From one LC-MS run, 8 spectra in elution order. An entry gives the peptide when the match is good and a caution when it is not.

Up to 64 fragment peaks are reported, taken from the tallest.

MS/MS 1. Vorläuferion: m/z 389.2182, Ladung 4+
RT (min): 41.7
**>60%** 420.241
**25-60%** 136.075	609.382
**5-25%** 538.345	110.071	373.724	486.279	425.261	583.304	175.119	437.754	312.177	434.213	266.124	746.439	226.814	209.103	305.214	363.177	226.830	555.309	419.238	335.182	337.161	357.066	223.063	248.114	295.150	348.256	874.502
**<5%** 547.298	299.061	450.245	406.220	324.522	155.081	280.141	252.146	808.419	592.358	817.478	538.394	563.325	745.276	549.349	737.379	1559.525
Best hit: (+304.21)-DYPGAHAIIHR
Probability correct: 99%
Mass error: +0.1 ppm
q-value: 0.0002
Source protein: Putative fibronectin/fibrinogen-binding protein (Bd1021, Q6MP44)
Species: Bdellovibrio bacteriovorus
Identified fragments:
| m/z | ion |
|---|---|
| 175.119 | y1 +R |
| 312.177 | y2 +H |
| 425.261 | y3 +I |
| 538.345 | y4 +I |
| 609.382 | y5 +A |
| 746.439 | y6 +H |
| 373.724 | y6++ |
| 817.478 | y7 +A |
| 874.502 | y8 +G |
| 437.754 | y8++ |
| 486.279 | y9++ +P |
| 324.522 | y9+++ |
| 420.241 | b1 +(+304.21)-D |
| 583.304 | b2 +Y |
| 737.379 | b4 +PG |
| 808.419 | b5 +A |
| 295.150 | y2-NH3 |
| 592.358 | y5-NH3 |
| 555.309 | a2 |
| 155.081 | int(PG) |
| 209.103 | int(AH) |
| 266.124 | int(GAH) |
| 280.141 | int(AHA) |
| 337.161 | int(GAHA) |
| 363.177 | int(PGAH) |
| 434.213 | int(PGAHA) |
| 547.298 | int(PGAHAI) |
| 110.071 | imm(H) |
| 136.075 | imm(Y) |
| 305.214 | whole tag |

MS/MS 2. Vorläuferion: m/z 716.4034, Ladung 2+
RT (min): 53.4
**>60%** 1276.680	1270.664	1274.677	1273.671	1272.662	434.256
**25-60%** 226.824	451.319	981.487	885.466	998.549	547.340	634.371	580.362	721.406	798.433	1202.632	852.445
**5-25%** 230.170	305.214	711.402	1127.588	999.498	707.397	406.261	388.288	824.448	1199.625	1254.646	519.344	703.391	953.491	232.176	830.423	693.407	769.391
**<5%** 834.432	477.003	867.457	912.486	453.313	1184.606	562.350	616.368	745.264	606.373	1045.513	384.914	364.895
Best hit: (+304.21)-ELSSMEK(+304.21)
Probability correct: 99%
Mass error: -1.0 ppm
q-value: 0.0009
Source protein: Mechanosensitive ion channel protein MscS (Bd2695, Q6MJS4)
Species: Bdellovibrio bacteriovorus
Identified fragments:
| m/z | ion |
|---|---|
| 451.319 | y1 +K(+304.21) |
| 580.362 | y2 +E |
| 711.402 | y3 +M |
| 798.433 | y4 +S |
| 885.466 | y5 +S |
| 998.549 | y6 +L |
| 434.256 | b1 +(+304.21)-E |
| 547.340 | b2 +L |
| 634.371 | b3 +S |
| 721.406 | b4 +S |
| 852.445 | b5 +M |
| 981.487 | b6 +E |
| 562.350 | y2-H2O |
| 867.457 | y5-H2O |
| 616.368 | b3-H2O |
| 703.391 | b4-H2O |
| 834.432 | b5-H2O |
| 406.261 | a1 |
| 519.344 | a2 |
| 606.373 | a3 |
| 693.407 | a4 |
| 824.448 | a5 |
| 953.491 | a6 |
| 707.397 | precursor-H2O++ |
| 305.214 | whole tag |

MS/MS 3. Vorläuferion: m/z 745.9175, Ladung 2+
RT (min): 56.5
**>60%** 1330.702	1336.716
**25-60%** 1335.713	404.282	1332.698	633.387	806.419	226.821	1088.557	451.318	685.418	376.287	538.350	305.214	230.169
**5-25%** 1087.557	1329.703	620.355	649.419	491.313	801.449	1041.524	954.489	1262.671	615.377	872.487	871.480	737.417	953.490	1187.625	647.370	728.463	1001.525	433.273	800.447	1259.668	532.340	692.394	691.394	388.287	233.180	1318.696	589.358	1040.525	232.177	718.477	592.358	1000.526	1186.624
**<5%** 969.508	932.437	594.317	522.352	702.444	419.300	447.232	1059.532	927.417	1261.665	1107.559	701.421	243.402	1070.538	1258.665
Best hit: (+304.21)-VSEADFSK(+304.21)
Probability correct: 99%
Mass error: -4.6 ppm
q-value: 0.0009
Source protein: HAS ABC exporter outer membrane component (has, Q6MKZ8)
Species: Bdellovibrio bacteriovorus
Identified fragments:
| m/z | ion |
|---|---|
| 451.318 | y1 +K(+304.21) |
| 538.350 | y2 +S |
| 685.418 | y3 +F |
| 800.447 | y4 +D |
| 871.480 | y5 +A |
| 1000.526 | y6 +E |
| 1087.557 | y7 +S |
| 404.282 | b1 +(+304.21)-V |
| 491.313 | b2 +S |
| 620.355 | b3 +E |
| 691.394 | b4 +A |
| 806.419 | b5 +D |
| 953.490 | b6 +F |
| 1040.525 | b7 +S |
| 1070.538 | y7-NH3 |
| 376.287 | a1 |
| 592.358 | a3 |
| 305.214 | whole tag |
| 872.487 | y5 M+1 |
| 954.489 | b6 M+1 |

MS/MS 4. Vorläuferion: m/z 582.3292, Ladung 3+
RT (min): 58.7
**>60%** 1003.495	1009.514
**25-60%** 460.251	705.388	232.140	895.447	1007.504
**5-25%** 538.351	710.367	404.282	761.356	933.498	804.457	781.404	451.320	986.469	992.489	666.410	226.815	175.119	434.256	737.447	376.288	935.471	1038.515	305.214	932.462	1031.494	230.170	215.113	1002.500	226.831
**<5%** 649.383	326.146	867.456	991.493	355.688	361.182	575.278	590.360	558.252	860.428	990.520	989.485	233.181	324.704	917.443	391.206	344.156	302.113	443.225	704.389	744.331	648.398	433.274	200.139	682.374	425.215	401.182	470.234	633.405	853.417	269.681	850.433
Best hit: (+304.21)-EFEANIAQSK(+304.21)
Probability correct: 80%
Also possible: (+304.21)-EFEANLAQSK(+304.21), 20%
I/L variants: identical fragment masses.
Identified fragments, assuming the first:
| m/z | ion |
|---|---|
| 451.320 | y1 +K(+304.21) |
| 538.351 | y2 +S |
| 269.681 | y2++ |
| 666.410 | y3 +Q |
| 737.447 | y4 +A |
| 434.256 | b1 +(+304.21)-E |
| 710.367 | b3 +FE |
| 781.404 | b4 +A |
| 895.447 | b5 +N |
| 648.398 | y3-H2O |
| 649.383 | y3-NH3 |
| 324.704 | y3-H2O++ |
| 990.520 | b6-H2O |
| 682.374 | a3 |
| 867.456 | a5 |
| 305.214 | whole tag |
Looks chimeric with: (+304.21)-VWDVEGR/2 at m/z 582.82, with y1 175.119, y2 232.140, y3 361.182, y4 460.251, y5 575.278, b2 590.360, b3 705.388, y6 761.356, b4 804.457, b5 933.498

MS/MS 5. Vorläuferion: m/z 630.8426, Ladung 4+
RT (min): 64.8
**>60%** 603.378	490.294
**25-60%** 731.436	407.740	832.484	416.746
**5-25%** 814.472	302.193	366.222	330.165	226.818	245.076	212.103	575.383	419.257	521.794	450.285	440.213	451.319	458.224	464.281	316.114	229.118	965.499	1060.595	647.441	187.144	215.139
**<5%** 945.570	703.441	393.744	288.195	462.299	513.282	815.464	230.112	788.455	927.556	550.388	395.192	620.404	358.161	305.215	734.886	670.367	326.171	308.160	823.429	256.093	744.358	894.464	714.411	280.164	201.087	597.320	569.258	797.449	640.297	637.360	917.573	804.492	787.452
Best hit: (+304.21)-YEM(+15.99)YK(+304.21)EFEEPVK(+304.21)
Probability correct: 90%
Mass error: -1.1 ppm
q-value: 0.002
Source protein: S1 motif domain-containing protein (Bd0954, Q6MPA5)
Species: Bdellovibrio bacteriovorus
Identified fragments:
| m/z | ion |
|---|---|
| 451.319 | y1 +K(+304.21) |
| 550.388 | y2 +V |
| 647.441 | y3 +P |
| 597.320 | b2 +(+304.21)-YE |
| 744.358 | b3 +M(+15.99) |
| 670.367 | b5++ +YK(+304.21) |
| 734.886 | b6++ +E |
| 305.215 | whole tag |

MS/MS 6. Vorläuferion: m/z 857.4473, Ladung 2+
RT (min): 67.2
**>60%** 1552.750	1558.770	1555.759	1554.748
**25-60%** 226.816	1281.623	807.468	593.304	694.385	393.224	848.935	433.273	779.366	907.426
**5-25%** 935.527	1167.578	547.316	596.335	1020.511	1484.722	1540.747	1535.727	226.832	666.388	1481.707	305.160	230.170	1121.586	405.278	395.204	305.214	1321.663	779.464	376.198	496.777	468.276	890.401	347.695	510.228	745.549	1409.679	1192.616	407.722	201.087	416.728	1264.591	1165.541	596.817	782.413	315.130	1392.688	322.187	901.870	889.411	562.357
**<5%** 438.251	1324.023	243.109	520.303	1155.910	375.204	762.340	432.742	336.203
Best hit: (+304.21)-QNFIQGEAEAFR
Probability correct: 99%
Mass error: -0.4 ppm
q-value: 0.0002
Source protein: Chemotaxis protein (mcp, Q6MIA9)
Species: Bdellovibrio bacteriovorus
Identified fragments:
| m/z | ion |
|---|---|
| 322.187 | y2 +FR |
| 393.224 | y3 +A |
| 593.304 | y5 +AE |
| 779.366 | y7 +GE |
| 907.426 | y8 +Q |
| 1020.511 | y9 +I |
| 1167.578 | y10 +F |
| 1281.623 | y11 +N |
| 433.273 | b1 +(+304.21)-Q |
| 547.316 | b2 +N |
| 694.385 | b3 +F |
| 807.468 | b4 +I |
| 935.527 | b5 +Q |
| 1121.586 | b7 +GE |
| 1192.616 | b8 +A |
| 1321.663 | b9 +E |
| 305.160 | y2-NH3 |
| 376.198 | y3-NH3 |
| 762.340 | y7-NH3 |
| 889.411 | y8-H2O |
| 890.401 | y8-NH3 |
| 1264.591 | y11-NH3 |
| 405.278 | a1 |
| 666.388 | a3 |
| 848.935 | precursor-NH3++ |
| 201.087 | int(EA) |
| 315.130 | int(QGE) |
| 375.204 | int(NFI) |
| 305.214 | whole tag |

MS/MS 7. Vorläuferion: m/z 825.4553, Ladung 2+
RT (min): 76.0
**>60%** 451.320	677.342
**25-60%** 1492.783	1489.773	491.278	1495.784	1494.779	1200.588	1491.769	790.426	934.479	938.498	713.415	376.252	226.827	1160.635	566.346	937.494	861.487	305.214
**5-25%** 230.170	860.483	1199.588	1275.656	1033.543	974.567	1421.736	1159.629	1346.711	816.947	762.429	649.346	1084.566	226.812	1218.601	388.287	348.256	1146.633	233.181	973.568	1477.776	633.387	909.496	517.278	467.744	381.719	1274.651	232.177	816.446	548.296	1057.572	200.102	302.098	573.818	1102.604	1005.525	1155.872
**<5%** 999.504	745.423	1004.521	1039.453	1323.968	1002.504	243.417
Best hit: (+304.21)-ADGELFFDK(+304.21)
Probability correct: 99%
Mass error: +0.2 ppm
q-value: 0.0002
Source protein: Electron transfer flavoprotein-ubiquinone oxidoreductase (etf-QO, Q6MPB3)
Species: Bdellovibrio bacteriovorus
Identified fragments:
| m/z | ion |
|---|---|
| 451.320 | y1 +K(+304.21) |
| 566.346 | y2 +D |
| 713.415 | y3 +F |
| 860.483 | y4 +F |
| 973.568 | y5 +L |
| 1102.604 | y6 +E |
| 1159.629 | y7 +G |
| 1274.651 | y8 +D |
| 376.252 | b1 +(+304.21)-A |
| 491.278 | b2 +D |
| 548.296 | b3 +G |
| 677.342 | b4 +E |
| 790.426 | b5 +L |
| 937.494 | b6 +F |
| 1084.566 | b7 +F |
| 1199.588 | b8 +D |
| 348.256 | a1 |
| 649.346 | a4 |
| 762.429 | a5 |
| 909.496 | a6 |
| 816.446 | precursor-H2O++ |
| 816.947 | precursor-NH3++ |
| 302.098 | int(DGE) |
| 305.214 | whole tag |

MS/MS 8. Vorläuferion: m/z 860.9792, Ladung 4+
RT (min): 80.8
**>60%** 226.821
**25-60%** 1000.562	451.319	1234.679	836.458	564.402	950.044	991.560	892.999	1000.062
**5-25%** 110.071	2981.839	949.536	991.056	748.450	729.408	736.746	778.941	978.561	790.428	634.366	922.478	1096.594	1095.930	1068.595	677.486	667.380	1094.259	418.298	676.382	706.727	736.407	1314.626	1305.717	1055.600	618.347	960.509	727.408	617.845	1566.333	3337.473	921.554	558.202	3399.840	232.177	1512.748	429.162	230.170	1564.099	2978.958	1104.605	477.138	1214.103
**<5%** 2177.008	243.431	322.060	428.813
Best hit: (+304.21)-LEEEGYK(+304.21)VDLITHAPSEDELLK(+304.21)
Probability correct: 99%
Mass error: -0.9 ppm
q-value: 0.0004
Source protein: D-3-phosphoglycerate dehydrogenase (serA, Q6MJ91)
Species: Bdellovibrio bacteriovorus
Identified fragments:
| m/z | ion |
|---|---|
| 451.319 | y1 +K(+304.21) |
| 564.402 | y2 +L |
| 677.486 | y3 +L |
| 921.554 | y5 +DE |
| 1234.679 | y8 +PSE |
| 617.845 | y8++ |
| 1305.717 | y9 +A |
| 418.298 | b1 +(+304.21)-L |
| 676.382 | b3 +EE |
| 729.408 | b7++ |
| 778.941 | b8++ +V |
| 836.458 | b9++ +D |
| 892.999 | b10++ +L |
| 949.536 | b11++ +I |
| 1000.062 | b12++ +T |
| 1068.595 | b13++ +H |
| 736.407 | b14+++ +A |
| 991.056 | b12-H2O++ |
| 429.162 | int(PSED) |
| 558.202 | int(PSEDE) |
| 110.071 | imm(H) |
| 618.347 | y8++ M+1 |
| 736.746 | b14+++ M+1 |
| 950.044 | b11++ M+1 |
| 991.560 | b12-H2O++ M+1 |
| 1000.562 | b12++ M+1 |

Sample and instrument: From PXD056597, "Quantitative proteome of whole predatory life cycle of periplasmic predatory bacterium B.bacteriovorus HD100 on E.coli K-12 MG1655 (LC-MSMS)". organism=Bdellovibrio bacteriovorus HD100. Conditions of this sample: strain: HD100 and K-12 MG1655; material: cell pellet; genotype: wild type; medium: Ca/HEPES buffer. Digestion enzyme: trypsin. Source instrument: Orbitrap Fusion Lumos.